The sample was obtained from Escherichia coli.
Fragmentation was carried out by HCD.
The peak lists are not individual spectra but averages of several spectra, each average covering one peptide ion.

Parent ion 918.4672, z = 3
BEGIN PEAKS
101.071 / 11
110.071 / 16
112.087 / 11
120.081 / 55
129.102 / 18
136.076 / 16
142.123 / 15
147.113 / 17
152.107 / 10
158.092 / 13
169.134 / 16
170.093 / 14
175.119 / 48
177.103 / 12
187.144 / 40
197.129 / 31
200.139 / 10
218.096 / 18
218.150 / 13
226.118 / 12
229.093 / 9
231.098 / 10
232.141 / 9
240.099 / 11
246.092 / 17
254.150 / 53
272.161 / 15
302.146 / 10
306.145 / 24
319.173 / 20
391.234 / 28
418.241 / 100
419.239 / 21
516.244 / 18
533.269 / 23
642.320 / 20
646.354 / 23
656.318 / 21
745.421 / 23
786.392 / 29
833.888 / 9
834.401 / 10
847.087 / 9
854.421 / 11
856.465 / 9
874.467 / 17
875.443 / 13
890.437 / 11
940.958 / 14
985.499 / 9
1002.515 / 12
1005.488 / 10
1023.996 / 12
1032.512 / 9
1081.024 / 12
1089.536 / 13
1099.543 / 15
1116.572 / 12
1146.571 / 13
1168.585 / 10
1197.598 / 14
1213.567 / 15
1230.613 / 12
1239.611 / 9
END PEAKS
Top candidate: LTGFLNNITLGELVNNQEVLDVSGR plus a potassium ion in place of a proton (+37.956 Da), site not determined
Chance of being right: 99%
Source protein: HTH-type transcriptional regulator IscR (iscR, P0AGK8)
Organism: Escherichia coli
Fragment ions:
101.071	imm. Q
112.087	imm. R-17
120.081	imm. F
158.092	y1-17
175.119	y1
187.144	a2
197.129	b2-18
229.093	internal-NN
232.141	y2
254.150	b3-18
272.161	b3
302.146	y3-17
306.145	internal-TGF
319.173	y3
418.241	y4
419.239	y4 iso1
516.244	y5-17
533.269	y5
646.354	b6
745.421	y7
833.888	y15^2+
834.401	y15^2+ iso1
847.087	y23^3+
856.465	b8-17
874.467	y8
890.437	y16^2+
940.958	y17^2+
985.499	y9-17
1002.515	y9
1099.543	y10-17
1116.572	y10
1230.613	y11